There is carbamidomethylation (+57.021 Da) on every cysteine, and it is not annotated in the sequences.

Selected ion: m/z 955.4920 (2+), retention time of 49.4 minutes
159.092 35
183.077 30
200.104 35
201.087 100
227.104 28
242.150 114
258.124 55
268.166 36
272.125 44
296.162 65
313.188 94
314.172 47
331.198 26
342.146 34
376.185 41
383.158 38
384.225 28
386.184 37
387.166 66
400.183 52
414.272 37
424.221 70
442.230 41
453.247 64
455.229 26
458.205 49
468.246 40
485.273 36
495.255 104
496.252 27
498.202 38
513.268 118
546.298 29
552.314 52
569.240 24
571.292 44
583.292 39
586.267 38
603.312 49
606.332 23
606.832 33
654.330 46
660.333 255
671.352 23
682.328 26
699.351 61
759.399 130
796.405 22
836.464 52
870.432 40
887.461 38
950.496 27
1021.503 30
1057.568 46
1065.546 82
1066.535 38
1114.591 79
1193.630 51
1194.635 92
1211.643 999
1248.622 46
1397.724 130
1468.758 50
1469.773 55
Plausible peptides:
1. EALQAWPGGLQVGGGINDK: 0.99
Elemental formula: C84H132N24O27
Calculated monoisotopic mass: 1908.9694 Da
Bond coverage: 12 of 18
Protein: 1-(5-phosphoribosyl)-5-[(5-phosphoribosylamino)methylideneamino] imidazole-4-carboxamide isomerase (MDCFG202_LOCUS12309, A0A2H3HTY9)
Protein's organism: Gibberella zeae
Neutral mass: 1908.969 Da
Fragment ions: imm(W) = 159.092, b2-H2O = 183.077, internal QA = 200.104, b2 = 201.087, internal LQ = 242.150, internal AW = 258.124, b3-H2O = 296.162, internal ALQ = 313.188, b3 = 314.172, y3 = 376.185, internal ALQA = 384.225, internal QAW = 386.184, internal GIND = 400.183, b4-H2O = 424.221, b4 = 442.230, internal PGGLQ = 453.247, a5 = 485.273, b5-H2O = 495.255, b5 = 513.268, internal PGGLQV = 552.314, y6 = 603.312, y13^2 = 606.332, y13^2 iso1 = 606.832, y7 = 660.333, a6 = 671.352, b6-NH3 = 682.328, b6 = 699.351, y8 = 759.399, b7 = 796.405, y9-NH3 = 870.432, y9 = 887.461, y11 = 1057.568, y12 = 1114.591, y13-H2O = 1193.630, y13 = 1211.643, y14 = 1397.724, y15 = 1468.758, y15 iso1 = 1469.773

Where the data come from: The sample comes from Fusarium graminearum. Sample conditions: extract: stress granule-enriched fraction. Enzyme: trypsin. Acquisition instrument: Q Exactive.